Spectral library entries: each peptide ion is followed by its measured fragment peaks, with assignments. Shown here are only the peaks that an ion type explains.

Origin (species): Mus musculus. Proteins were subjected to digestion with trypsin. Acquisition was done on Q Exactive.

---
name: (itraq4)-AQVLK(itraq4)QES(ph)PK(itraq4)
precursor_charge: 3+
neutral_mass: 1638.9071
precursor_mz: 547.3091
mz_array: [145.109,188.151,216.146,291.215,344.205,386.289,388.268,414.781,443.274,457.289,478.811,493.800,514.652,543.331,550.341,556.357,577.842,586.335,599.873,663.903,714.391,986.591]
intensity_array: [38.0,21.4,15.2,39.9,38.0,3.9,100.0,27.7,31.3,12.5,18.5,15.8,76.1,10.0,22.2,10.3,26.7,14.2,21.8,10.0,11.5,3.8]
ion: ["tag ion","a1","b1","y1","b2","internal LK(itraq4)","y2","b5 2+","b3","y3-H3PO4","b6 2+","y6-H3PO4 2+","p-H3PO4 3+","b7 2+","y7-H3PO4 2+","b4","b8-H3PO4 2+","y4-H3PO4","y8-H3PO4 2+","y9-H3PO4 2+","y5-H3PO4","y6-H3PO4"]
Probability correct: 99%

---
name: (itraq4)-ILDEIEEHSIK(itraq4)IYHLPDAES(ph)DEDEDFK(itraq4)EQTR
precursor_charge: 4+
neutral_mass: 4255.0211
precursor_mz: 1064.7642
mz_array: [101.071,110.072,136.076,145.109,175.119,223.156,230.198,251.151,258.192,301.129,404.225,414.214,476.771,486.304,533.269,598.804,615.347,710.414,711.834,720.839,728.433,798.447,798.950,854.989,857.471,912.904,936.518,952.532,986.513,1018.944,1067.552,1196.596,2036.863,2037.865]
intensity_array: [27.8,88.2,12.3,91.3,36.0,21.6,26.6,20.0,43.1,22.2,34.7,40.2,76.0,100.0,19.8,54.9,88.5,62.0,12.7,31.5,35.0,52.9,68.1,41.6,24.5,49.9,12.0,33.0,33.0,70.5,22.3,28.1,22.4,32.5]
ion: ["imm(Q)","imm(H)","imm(Y)","tag ion","y1","internal HL-CO","a1","internal HL","b1","internal YH","y3","internal IYH","y6 2+","b3","y4","y8 2+","b4","b5-H2O","y10-H2O 2+","y10 2+","b5","b11 2+","b11 2+ M+1","b12 2+","b6","y14-H3PO4 2+","b13 2+","y6","b7","y16-H3PO4 2+","y7","y8","y16-H3PO4","y16-H3PO4 M+1"]
Probability correct: 99%

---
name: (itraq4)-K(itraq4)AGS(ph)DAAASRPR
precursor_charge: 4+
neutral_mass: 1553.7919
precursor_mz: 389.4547
mz_array: [112.087,143.082,145.109,159.076,175.119,209.156,244.676,254.161,255.145,258.156,272.172,273.187,293.675,307.697,329.193,364.712,364.962,365.212,400.729,411.246,422.225,436.248,456.736,485.247,498.279,515.307,520.765,569.316,586.345,640.353,729.416,800.451]
intensity_array: [9.5,6.1,7.3,2.5,14.4,8.3,2.6,2.5,9.4,2.4,16.4,4.1,4.3,7.8,4.7,42.6,48.5,100.0,21.8,3.0,3.0,8.8,4.8,4.5,20.6,3.1,7.8,21.6,3.6,8.4,2.7,2.3]
ion: ["imm(R-NH3)","internal AA","tag ion","internal AS","y1","b1 2+","b2 2+","y2-H2O","y2-NH3","y4 2+","y2","b3 2+","y5 2+","b4-H3PO4 2+","y6 2+","y7 2+","p-H3PO4 4+","b5-H3PO4 2+","b6-H3PO4 2+","y3-NH3","y8 2+","b7-H3PO4 2+","y9-H3PO4 2+","y10-H3PO4 2+","y4-NH3","y4","y11-H3PO4 2+","y5-NH3","y5","y6-NH3","b5-H3PO4","b6-H3PO4"]
Probability correct: 99%

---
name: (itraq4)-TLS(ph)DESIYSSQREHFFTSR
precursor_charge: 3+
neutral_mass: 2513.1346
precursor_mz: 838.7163
mz_array: [102.055,110.071,112.087,120.081,136.076,145.109,158.092,175.119,218.161,246.156,262.151,285.134,363.198,428.263,510.267,543.290,647.818,657.334,672.333,759.362,772.866,794.394,806.058,806.394,811.890,872.446,872.926,880.419,923.434,928.440,928.934,937.444,937.946,986.444,1029.469,1062.507,1086.006,1364.626,1527.684]
intensity_array: [8.0,30.4,24.8,28.5,44.4,67.8,9.1,100.0,79.7,52.1,17.5,7.3,16.7,21.2,23.2,42.7,7.2,32.9,20.1,27.0,9.6,40.9,46.7,77.4,8.0,6.3,27.5,21.4,25.5,15.0,26.7,50.8,79.0,8.4,44.9,8.4,40.4,16.9,20.4]
ion: ["imm(E)","imm(H)","imm(R-NH3)","imm(F)","imm(Y)","tag ion","y1-NH3","y1","a1","b1","y2","internal HF","y3","b3-H3PO4","y4","b4-H3PO4","y10 2+","y5","b5-H3PO4","b6-H3PO4","y12 2+","y6","p-H3PO4 3+","p-H3PO4 3+ M+1","b13-H3PO4 2+","b7-H3PO4","y14 2+","b14-H3PO4 2+","y7","y15-H2O 2+","y15-NH3 2+","y15 2+","y15 2+ M+1","y16-NH3 2+","y17-H3PO4 2+","y8-NH3","y18-H3PO4 2+","y11-NH3","y12-NH3"]
Probability correct: 99%